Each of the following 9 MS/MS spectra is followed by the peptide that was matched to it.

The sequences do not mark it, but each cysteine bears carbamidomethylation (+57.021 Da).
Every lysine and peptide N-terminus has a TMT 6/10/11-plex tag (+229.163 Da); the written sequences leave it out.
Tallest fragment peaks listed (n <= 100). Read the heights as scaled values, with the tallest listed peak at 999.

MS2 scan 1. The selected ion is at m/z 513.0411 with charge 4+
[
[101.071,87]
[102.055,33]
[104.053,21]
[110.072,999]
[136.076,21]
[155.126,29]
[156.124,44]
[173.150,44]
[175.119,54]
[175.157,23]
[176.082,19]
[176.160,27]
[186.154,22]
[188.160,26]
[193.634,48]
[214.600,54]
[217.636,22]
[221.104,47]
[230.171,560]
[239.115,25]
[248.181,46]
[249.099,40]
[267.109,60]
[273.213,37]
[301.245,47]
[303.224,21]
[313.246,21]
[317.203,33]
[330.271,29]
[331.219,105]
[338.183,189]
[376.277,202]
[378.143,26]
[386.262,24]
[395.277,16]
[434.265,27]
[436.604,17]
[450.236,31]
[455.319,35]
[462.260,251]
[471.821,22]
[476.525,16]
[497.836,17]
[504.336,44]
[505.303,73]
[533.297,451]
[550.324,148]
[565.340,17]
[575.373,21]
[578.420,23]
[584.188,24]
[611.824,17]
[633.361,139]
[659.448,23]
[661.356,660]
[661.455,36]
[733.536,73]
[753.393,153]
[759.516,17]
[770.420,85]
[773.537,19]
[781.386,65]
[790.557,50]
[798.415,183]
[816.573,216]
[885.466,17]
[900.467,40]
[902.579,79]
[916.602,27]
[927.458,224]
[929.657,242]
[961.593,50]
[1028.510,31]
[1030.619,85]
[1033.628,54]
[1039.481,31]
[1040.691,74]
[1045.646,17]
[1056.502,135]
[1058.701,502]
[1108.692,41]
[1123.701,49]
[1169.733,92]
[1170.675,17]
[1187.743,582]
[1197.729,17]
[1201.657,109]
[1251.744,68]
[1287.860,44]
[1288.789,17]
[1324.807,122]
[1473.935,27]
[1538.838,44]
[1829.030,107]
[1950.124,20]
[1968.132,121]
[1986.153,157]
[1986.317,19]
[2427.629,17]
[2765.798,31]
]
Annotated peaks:
376.277,y1 +K
733.536,y2 +K
1251.744,y6
331.219,b1 +T
462.260,b2 +M
533.297,b3 +A
661.356,b4 +Q
798.415,b5 +H
927.458,b6 +E
1056.502,b7 +E
816.573,y3-CH4SO
929.657,y4-CH4SO
1058.701,y5-CH4SO
1187.743,y6-CH4SO
1324.807,y7-CH4SO
781.386,b5-NH3
1039.481,b7-NH3
303.224,a1
434.265,a2
505.303,a3
633.361,a4
770.420,a5
1028.510,a7
101.071,imm Q
102.055,imm E
104.053,imm M
110.072,imm H
230.171,cleaved tag
Best candidate: TMAQHEELM(ox)KK
Est. probability: 0.99
Modified residues: oxidation on M9
Elemental formula: C80[13C]12H156N19[15N]3O25S2
Mass error: -0.7 ppm
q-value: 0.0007
Source protein: Nucleoprotein TPR (TPR, P12270)
Position in protein: 1255-1265
Neutral mass: 2048.135 Da

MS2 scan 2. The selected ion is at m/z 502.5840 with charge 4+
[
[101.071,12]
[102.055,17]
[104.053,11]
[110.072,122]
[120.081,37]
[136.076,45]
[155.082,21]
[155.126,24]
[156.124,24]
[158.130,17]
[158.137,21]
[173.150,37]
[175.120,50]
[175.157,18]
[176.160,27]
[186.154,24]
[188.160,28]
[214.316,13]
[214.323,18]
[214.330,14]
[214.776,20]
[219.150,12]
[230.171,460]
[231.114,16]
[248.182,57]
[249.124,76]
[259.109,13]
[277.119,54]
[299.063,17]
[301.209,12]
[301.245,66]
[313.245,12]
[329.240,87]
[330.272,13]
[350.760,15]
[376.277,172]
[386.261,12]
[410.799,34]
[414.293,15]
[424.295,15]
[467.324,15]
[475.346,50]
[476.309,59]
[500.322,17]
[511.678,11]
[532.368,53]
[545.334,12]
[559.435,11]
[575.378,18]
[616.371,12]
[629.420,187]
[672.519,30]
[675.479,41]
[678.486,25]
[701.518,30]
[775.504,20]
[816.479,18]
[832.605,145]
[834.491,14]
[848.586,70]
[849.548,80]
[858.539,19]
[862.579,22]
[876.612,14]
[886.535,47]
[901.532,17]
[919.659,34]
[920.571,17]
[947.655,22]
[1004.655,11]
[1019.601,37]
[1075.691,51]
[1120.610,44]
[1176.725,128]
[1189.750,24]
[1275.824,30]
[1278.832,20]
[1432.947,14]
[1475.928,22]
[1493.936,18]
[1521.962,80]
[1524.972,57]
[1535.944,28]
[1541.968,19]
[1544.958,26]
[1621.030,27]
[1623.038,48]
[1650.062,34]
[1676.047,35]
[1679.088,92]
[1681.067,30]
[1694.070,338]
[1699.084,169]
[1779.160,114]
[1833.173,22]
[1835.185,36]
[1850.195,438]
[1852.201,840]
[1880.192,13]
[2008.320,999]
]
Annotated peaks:
376.277,y1 +K
475.346,y2 +V
832.605,y3 +K
1004.655,y5 +GD
1075.691,y6 +A
1432.947,y7 +K
1679.088,y9 +FV
329.240,b1 +V
476.309,b2 +F
575.378,b3 +V
301.245,a1
120.081,imm F
230.171,cleaved tag
Best candidate: VFVKAGDKVK
Est. probability: 0.90
Modified residues: only the fixed ones
Elemental formula: C83[13C]16H167N17[15N]4O21
Mass error: +0.3 ppm
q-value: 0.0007
Source protein: Methylcrotonoyl-CoA carboxylase subunit alpha, mitochondrial (MCCC1, Q96RQ3)
Position in protein: 660-669
Neutral mass: 2006.307 Da

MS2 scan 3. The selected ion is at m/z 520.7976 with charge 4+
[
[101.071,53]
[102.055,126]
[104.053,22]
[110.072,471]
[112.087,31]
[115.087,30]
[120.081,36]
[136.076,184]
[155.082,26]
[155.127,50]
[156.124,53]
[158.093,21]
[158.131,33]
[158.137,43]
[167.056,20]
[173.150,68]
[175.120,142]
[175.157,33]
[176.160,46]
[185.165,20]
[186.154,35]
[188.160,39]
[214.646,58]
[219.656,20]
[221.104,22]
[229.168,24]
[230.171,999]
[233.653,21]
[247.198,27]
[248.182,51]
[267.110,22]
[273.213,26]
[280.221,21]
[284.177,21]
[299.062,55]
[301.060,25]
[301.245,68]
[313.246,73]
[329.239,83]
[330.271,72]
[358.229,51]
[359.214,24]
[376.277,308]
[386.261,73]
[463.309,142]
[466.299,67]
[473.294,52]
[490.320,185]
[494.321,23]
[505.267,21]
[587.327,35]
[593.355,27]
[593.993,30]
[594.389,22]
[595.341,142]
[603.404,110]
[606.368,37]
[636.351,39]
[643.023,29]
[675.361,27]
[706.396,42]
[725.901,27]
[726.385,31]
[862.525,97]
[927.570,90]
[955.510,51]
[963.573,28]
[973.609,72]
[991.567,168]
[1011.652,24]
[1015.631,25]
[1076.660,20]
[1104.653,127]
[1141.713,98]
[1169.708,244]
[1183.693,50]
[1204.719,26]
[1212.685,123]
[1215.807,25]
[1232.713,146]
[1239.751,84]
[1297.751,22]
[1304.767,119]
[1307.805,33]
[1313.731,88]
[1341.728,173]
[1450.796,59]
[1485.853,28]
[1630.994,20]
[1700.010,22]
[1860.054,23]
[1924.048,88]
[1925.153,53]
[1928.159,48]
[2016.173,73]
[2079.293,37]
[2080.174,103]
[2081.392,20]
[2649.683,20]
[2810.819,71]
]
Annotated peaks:
376.277,y1 +K
463.309,y2 +S
706.396,y4 +NE
358.229,b1 +Q
505.267,b2 +M(ox)
862.525,b3 +K
991.567,b4 +E
1104.653,b5 +L
1232.713,b6 +Q
927.570,b4-CH4SO
1239.751,b7-CH4SO
963.573,a4
1076.660,a5
1204.719,a6
2080.174,precursor
101.071,imm Q
102.055,imm E
104.053,imm M
230.171,cleaved tag
Best candidate: QM(ox)KELQAANESK
Est. probability: 0.99
Modified residues: oxidation on M2
Elemental formula: C80[13C]12H157N20[15N]3O28S
Mass error: +0.5 ppm
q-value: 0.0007
Source protein: Switch-associated protein 70 (SWAP70, Q9UH65)
Position in protein: 340-351
Neutral mass: 2079.161 Da

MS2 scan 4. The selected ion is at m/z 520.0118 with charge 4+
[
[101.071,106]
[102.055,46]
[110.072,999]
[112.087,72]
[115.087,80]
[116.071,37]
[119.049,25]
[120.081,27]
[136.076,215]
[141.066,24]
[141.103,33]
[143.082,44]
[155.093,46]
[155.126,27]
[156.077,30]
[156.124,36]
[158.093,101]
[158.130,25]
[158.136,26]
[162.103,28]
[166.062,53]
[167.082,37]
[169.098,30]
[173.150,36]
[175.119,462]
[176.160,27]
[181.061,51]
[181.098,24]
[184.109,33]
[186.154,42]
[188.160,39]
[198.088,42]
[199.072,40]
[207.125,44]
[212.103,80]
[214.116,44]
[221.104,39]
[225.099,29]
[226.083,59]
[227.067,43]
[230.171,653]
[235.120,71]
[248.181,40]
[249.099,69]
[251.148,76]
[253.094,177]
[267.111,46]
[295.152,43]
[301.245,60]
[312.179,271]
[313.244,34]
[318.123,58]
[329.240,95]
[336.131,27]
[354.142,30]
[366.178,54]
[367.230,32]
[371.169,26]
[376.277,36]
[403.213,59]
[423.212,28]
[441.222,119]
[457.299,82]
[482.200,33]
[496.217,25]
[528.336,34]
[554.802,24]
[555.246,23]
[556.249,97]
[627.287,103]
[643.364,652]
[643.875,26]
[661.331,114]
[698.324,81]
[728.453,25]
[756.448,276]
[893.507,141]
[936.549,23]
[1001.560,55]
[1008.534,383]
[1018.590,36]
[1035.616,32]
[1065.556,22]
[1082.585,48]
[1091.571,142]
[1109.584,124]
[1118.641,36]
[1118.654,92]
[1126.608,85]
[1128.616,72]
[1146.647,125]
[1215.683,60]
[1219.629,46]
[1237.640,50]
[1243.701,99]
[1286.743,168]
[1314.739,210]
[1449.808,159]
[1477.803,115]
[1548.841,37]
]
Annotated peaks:
175.119,y1 +R
312.179,y2 +H
441.222,y3 +E
556.249,y4 +D
627.287,y5 +A
698.324,y6 +A
329.240,b1 +V
457.299,b2 +Q
528.336,b3 +A
643.364,b4 +D
756.448,b5 +I
893.507,b6 +H
1008.534,b7 +D
1109.584,b8 +T
1237.640,b9 +Q
158.093,y1-NH3
295.152,y2-NH3
423.212,y3-H2O
1091.571,b8-H2O
1219.629,b9-H2O
301.245,a1
728.453,a5
115.087,internal-AA-CO
143.082,internal-AA
225.099,internal-HD-CO
249.099,internal-EH-H2O
253.094,internal-HD
267.111,internal-EH
336.131,internal-HDT-H2O
354.142,internal-HDT
366.178,internal-DIH
482.200,internal-HDTQ
101.071,imm Q
102.055,imm E
110.072,imm H
112.087,imm R-NH3
230.171,cleaved tag
Best candidate: VQADIHDTQAAAADEHR
Est. probability: 0.99
Modified residues: only the fixed ones
Elemental formula: C83[13C]4H138N27[15N]O31
Mass error: -0.3 ppm
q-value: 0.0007
Source protein: TGF-beta-activated kinase 1 and MAP3K7-binding protein 3 (TAB3, Q8N5C8)
Position in protein: 650-666
Neutral mass: 2076.018 Da

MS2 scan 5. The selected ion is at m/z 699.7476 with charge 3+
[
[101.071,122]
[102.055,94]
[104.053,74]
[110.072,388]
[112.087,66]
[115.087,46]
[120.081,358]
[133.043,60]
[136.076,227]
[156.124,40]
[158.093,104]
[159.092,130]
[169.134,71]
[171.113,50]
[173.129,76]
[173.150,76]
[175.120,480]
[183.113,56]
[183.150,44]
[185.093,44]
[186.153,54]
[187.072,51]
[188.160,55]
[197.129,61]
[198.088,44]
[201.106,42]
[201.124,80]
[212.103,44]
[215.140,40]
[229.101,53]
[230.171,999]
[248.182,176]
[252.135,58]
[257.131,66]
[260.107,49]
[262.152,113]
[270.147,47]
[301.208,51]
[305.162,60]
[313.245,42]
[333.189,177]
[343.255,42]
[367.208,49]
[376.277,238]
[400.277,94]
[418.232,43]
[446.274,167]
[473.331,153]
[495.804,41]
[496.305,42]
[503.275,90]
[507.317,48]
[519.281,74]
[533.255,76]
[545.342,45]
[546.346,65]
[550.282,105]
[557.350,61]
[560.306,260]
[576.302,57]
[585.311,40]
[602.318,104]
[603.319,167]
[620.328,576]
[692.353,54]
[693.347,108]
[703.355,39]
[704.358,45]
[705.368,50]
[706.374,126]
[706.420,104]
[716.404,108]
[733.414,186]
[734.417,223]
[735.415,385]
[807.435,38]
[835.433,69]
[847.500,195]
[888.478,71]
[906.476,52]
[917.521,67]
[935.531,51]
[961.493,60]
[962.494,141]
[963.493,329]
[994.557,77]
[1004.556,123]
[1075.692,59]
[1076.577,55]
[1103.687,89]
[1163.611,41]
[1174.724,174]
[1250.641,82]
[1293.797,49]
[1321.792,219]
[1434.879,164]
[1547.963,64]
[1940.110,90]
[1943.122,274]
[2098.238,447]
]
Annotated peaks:
175.120,y1 +R
550.282,y4 +PMF
994.557,y8
495.804,b6++
1103.687,b7 +I
1174.724,b8 +A
1321.792,b9 +F
1434.879,b10 +L
1547.963,b11 +L
158.093,y1-NH3
305.162,y2-NH3
533.255,y4-NH3
1075.692,a7
1293.797,a9
104.053,imm M
112.087,imm R-NH3
120.081,imm F
230.171,cleaved tag
496.305,b6++ isotope
Best candidate: TGSGKTIAFLLPMFR
Est. probability: 0.99
Modified residues: only the fixed ones
Elemental formula: C92[13C]8H163N21[15N]2O23S
Mass error: -0.6 ppm
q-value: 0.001
Source protein: Probable ATP-dependent RNA helicase DDX46 (DDX46, Q7L014)
Position in protein: 418-432
Neutral mass: 2096.221 Da

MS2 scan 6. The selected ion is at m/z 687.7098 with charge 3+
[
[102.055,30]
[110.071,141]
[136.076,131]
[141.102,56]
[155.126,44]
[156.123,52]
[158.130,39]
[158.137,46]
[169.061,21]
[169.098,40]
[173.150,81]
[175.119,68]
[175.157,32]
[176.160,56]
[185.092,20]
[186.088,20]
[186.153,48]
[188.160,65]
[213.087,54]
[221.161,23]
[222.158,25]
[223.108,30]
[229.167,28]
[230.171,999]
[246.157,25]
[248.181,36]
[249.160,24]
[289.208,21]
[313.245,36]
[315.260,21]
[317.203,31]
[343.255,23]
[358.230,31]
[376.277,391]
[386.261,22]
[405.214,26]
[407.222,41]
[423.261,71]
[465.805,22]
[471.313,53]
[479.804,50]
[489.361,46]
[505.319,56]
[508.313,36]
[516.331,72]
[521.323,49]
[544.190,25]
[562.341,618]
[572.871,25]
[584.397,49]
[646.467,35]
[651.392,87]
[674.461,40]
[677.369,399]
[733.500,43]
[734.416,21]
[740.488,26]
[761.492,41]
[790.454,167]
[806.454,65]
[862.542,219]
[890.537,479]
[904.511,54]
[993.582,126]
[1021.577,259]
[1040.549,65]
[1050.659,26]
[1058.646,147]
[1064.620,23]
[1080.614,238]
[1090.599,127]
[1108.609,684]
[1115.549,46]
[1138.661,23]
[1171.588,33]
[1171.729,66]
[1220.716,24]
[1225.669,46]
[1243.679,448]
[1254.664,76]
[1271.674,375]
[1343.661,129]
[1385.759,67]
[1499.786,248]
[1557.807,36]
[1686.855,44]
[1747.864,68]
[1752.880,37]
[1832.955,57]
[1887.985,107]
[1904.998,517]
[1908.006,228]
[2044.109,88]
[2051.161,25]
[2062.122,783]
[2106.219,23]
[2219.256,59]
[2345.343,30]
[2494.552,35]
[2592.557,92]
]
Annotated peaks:
376.277,y1 +K
505.319,y2 +E
562.341,y3 +G
677.369,y4 +D
790.454,y5 +I
1040.549,y7 +SY
1171.588,y8 +M
317.203,b1 +S
674.461,b2 +K
761.492,b3 +S
890.537,b4 +E
1021.577,b5 +M
1108.609,b6 +S
1271.674,b7 +Y
1499.786,b9 +ID
1090.599,b6-H2O
289.208,a1
646.467,a2
733.500,a3
862.542,a4
993.582,a5
1080.614,a6
1243.679,a7
102.055,imm E
136.076,imm Y
230.171,cleaved tag
Best candidate: SKSEMSYIDGEK
Est. probability: 0.99
Modified residues: only the fixed ones
Elemental formula: C81[13C]12H152N17[15N]3O29S
Mass error: +0.4 ppm
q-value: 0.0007
Source protein: Sorbin and SH3 domain-containing protein 1 (SORBS1, Q9BX66)
Position in protein: 479-490
Neutral mass: 2060.108 Da

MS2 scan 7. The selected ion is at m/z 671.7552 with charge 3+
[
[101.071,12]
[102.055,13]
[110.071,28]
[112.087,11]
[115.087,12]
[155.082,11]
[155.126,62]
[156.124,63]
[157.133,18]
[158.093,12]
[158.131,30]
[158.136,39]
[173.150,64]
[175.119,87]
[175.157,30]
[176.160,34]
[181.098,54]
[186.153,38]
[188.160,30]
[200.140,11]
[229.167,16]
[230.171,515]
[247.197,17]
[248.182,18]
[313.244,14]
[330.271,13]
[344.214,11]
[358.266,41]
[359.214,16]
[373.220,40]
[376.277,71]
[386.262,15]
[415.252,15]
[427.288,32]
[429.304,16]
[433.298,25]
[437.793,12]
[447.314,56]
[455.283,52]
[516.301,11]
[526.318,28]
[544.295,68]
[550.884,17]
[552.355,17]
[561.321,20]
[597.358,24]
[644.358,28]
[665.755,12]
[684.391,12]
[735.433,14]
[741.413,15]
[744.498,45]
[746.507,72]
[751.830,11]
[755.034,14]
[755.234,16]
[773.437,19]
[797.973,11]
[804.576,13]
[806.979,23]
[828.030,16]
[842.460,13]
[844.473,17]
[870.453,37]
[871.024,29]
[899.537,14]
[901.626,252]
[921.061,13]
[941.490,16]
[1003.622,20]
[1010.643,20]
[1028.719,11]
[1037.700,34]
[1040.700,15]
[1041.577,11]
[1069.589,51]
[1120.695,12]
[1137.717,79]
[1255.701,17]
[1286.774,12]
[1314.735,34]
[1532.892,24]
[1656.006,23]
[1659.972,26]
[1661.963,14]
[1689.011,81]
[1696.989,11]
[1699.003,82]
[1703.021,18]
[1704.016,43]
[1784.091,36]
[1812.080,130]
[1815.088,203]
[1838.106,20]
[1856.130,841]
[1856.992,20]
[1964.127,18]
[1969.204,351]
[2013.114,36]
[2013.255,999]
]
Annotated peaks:
376.277,y1 +K
433.298,y2 +G
1010.643,y5 +YGK
828.030,y9++
552.355,y9+++
359.214,b1 +E
1003.622,b5
358.266,y1-H2O
665.755,precursor-H2O+++
2013.255,precursor
102.055,imm E
230.171,cleaved tag
Best candidate: EKSVTYGKGK
Est. probability: 0.90
Modified residues: only the fixed ones
Elemental formula: C80[13C]16H161N17[15N]4O24
Mass error: -0.2 ppm
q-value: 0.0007
Source protein: Nuclear pore complex protein Nup98-Nup96 (NUP98, P52948)
Position in protein: 1121-1130
Neutral mass: 2012.244 Da

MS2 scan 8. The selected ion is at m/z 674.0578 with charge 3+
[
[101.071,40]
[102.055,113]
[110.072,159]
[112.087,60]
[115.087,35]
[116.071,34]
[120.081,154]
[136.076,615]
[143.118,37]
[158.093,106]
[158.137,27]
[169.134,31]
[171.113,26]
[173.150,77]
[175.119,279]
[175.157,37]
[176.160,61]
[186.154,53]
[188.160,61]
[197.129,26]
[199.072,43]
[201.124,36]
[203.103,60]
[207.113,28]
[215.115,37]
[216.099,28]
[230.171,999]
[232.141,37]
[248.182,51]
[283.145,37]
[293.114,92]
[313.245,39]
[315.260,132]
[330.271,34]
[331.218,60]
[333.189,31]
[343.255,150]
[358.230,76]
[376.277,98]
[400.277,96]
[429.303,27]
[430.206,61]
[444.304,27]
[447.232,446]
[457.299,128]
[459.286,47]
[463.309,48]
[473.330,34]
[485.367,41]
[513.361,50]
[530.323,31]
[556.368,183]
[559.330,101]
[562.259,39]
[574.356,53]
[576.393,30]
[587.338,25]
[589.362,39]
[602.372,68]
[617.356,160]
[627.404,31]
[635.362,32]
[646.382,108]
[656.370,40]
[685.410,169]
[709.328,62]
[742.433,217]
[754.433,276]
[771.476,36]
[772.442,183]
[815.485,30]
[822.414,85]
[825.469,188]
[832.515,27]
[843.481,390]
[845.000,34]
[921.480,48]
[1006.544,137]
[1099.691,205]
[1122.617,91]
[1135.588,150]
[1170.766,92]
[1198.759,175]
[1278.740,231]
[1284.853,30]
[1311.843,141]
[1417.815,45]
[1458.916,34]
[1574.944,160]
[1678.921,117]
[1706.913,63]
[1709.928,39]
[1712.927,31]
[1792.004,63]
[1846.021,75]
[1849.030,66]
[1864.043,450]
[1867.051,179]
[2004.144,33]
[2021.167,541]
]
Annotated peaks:
175.119,y1 +R
232.141,y2 +G
333.189,y3 +T
447.232,y4 +N
562.259,y5 +D
709.328,y6 +F
822.414,y7 +L
921.480,y8 +V
1278.740,y9 +K
343.255,b1 +L
400.277,b2 +G
513.361,b3 +L
627.404,b4 +N
742.433,b5 +D
1099.691,b6 +K
1198.759,b7 +V
1311.843,b8 +L
1458.916,b9 +F
158.093,y1-NH3
215.115,y2-NH3
430.206,y4-NH3
315.260,a1
485.367,a3
1170.766,a7
587.338,internal-NDK
112.087,imm R-NH3
120.081,imm F
230.171,cleaved tag
Best candidate: LGLNDKVLFDNTGR
Est. probability: 0.99
Modified residues: only the fixed ones
Elemental formula: C84[13C]8H152N22[15N]2O26
Mass error: -0.1 ppm
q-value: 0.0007
Source protein: AP-1 complex subunit mu-1 (AP1M1, Q9BXS5)
Position in protein: 212-225
Neutral mass: 2019.152 Da

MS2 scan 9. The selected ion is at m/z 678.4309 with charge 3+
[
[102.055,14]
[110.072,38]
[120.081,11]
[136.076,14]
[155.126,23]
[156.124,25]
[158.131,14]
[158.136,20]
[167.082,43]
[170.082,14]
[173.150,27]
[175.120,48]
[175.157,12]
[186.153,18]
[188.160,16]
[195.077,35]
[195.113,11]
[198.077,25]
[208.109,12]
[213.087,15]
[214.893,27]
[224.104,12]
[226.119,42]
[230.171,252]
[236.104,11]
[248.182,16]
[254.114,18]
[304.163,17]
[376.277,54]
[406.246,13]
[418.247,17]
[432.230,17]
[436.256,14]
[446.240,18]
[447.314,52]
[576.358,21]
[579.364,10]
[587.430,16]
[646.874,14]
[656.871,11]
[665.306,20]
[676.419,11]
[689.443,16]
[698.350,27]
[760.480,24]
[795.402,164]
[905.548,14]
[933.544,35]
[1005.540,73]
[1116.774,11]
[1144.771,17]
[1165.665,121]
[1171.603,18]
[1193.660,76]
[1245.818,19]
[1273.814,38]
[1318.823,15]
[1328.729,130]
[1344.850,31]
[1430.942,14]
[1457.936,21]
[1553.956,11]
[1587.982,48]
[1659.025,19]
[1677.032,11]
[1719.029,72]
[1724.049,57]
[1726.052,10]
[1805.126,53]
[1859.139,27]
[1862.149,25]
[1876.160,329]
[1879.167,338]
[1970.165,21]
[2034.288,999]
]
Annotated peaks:
376.277,y1 +K
447.314,y2 +A
576.358,y3 +E
689.443,y4 +L
760.480,y5 +A
587.430,b1 +K
1144.771,b4 +EAK
1273.814,b5 +E
1344.850,b6 +A
1457.936,b7 +L
436.256,y6-H2O++
1116.774,a4
1245.818,a5
102.055,imm E
230.171,cleaved tag
Best candidate: KEAKEALEAK
Est. probability: 0.90
Modified residues: only the fixed ones
Elemental formula: C80[13C]16H165N17[15N]4O25
Mass error: +0.2 ppm
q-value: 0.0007
Source protein: Dynactin subunit 1 (DCTN1, Q14203)
Position in protein: 281-290
Neutral mass: 2032.271 Da

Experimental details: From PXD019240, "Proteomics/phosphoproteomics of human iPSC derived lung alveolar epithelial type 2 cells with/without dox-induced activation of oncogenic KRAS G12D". The sample was taken from Homo sapiens. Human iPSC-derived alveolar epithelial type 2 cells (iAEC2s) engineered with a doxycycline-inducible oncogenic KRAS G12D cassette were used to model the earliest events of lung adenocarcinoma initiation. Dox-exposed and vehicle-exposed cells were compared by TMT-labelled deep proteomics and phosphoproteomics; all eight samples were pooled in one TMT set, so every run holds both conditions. Protease for the digest: trypsin. Data were collected on Q Exactive HF-X. Processing: isotope clusters collapsed and converted to charge 1; other peaks left as measured.